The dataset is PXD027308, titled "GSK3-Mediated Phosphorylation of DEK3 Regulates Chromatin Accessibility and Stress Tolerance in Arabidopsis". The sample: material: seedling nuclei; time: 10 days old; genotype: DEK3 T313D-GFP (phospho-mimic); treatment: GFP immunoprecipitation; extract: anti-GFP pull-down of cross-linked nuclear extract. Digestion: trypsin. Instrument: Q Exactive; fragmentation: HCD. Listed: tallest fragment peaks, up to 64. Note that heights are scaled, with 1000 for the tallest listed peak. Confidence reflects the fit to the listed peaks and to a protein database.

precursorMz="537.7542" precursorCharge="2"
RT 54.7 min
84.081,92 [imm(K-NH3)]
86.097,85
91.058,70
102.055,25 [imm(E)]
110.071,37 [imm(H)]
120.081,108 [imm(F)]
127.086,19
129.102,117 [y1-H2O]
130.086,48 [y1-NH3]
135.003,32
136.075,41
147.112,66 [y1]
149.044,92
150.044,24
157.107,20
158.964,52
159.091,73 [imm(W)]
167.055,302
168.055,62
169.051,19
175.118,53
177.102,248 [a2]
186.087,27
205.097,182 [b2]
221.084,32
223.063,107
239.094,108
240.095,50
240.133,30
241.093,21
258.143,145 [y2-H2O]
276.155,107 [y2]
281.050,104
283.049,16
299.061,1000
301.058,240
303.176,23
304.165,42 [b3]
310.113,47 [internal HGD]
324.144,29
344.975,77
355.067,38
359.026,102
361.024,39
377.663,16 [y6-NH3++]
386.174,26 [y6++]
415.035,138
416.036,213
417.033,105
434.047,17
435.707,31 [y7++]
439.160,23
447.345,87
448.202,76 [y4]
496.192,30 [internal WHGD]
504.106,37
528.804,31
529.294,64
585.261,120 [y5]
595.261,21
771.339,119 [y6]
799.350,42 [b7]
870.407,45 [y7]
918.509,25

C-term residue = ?
Residue: lysine (K).

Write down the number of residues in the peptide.
A total of 9 residues.

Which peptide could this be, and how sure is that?
GFVWHGDEK (99%)